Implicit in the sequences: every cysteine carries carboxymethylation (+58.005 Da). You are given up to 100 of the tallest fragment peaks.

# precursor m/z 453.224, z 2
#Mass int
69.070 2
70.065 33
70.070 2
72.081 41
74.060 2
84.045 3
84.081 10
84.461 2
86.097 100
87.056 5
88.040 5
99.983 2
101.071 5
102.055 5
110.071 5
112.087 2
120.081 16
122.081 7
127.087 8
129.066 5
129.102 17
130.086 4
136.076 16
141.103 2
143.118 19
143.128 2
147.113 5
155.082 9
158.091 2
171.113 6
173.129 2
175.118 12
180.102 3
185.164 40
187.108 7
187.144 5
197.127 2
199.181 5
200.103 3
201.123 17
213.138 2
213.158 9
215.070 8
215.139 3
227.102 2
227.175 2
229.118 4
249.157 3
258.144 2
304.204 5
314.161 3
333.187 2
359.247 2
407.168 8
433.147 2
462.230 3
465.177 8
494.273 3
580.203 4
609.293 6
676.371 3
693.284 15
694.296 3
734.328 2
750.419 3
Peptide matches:
1. VILDCER - high
Formula: C37H64N10O14S
Backbone bonds with an ion: 4 of 6
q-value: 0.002
Order not shown by the fragments: V1-I2, C5-E6
Fragment assignments:
175.118	y1
465.177	y3
580.203	y4
693.284	y5
213.158	b2
158.091	y1-NH3
185.164	a2
199.181	int. IL-CO
201.123	int. LD-CO
227.175	int. IL
229.118	int. LD
72.081	immonium V
84.045	immonium E-H2O
86.097	immonium L/I
88.040	immonium D
102.055	immonium E
112.087	immonium R-NH3

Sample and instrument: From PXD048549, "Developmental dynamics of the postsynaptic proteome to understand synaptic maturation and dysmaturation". The study's record names Callithrix jacchus and Mus musculus. The protease here was trypsin. Fragmentation was carried out by HCD, with Q Exactive HF-X as the instrument.